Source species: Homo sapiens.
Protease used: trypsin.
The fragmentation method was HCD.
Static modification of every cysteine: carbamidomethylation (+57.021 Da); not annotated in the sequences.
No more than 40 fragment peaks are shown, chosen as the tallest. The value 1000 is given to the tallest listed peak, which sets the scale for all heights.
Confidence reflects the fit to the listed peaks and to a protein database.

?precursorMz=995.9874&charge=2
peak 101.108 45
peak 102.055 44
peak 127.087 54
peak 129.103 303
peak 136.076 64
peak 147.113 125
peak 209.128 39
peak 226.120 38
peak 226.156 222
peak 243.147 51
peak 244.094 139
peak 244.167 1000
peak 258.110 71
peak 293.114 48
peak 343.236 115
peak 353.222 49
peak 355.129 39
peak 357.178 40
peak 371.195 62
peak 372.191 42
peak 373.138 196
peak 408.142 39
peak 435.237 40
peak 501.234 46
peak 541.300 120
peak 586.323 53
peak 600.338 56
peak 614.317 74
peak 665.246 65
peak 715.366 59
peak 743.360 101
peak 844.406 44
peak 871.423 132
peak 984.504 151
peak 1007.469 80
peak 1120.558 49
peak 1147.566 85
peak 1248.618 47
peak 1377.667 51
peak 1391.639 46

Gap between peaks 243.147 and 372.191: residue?
A difference of 129.044 is observed; it matches glutamate (E), residue mass 129.043.

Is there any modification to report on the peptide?
Yes, as follows: deamidation on Q10.

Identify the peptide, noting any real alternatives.
KNEELEQLYQ(deam)DQEVPK
Chance of being right: 99%

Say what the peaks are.
a1	101.108
immonium E	102.055
y1-H2O	129.103
immonium Y	136.076
y1	147.113
b2-NH3	226.120
y2-H2O	226.156
b2	243.147
internal-NE	244.094
y2	244.167
internal-EQ	258.110
internal-YQ(deam)	293.114
y3	343.236
internal-NEE-H2O	355.129
internal-QEV	357.178
internal-LEQ	371.195
b3	372.191
internal-NEE	373.138
internal-YQ(deam)D	408.142
b4	501.234
a5	586.323
y5	600.338
b5	614.317
y6	715.366
b6	743.360
y7	844.406
b7	871.423
b8	984.504
y8	1007.469
y9	1120.558
b9	1147.566
y10	1248.618
y11	1377.667
b11	1391.639

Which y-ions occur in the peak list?
y1, y2, y3, y5, y6, y7, y8, y9, y10 and y11.

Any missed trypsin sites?
The enzyme failed to cut after K1, giving a count of 1.

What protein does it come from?
Pyridoxine-5'-phosphate oxidase (PNPO, Q9NVS9), residues 187 to 202.

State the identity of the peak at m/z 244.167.
The ion y2 accounts for m/z 244.167: the last 2 residues (PK), charge 1+.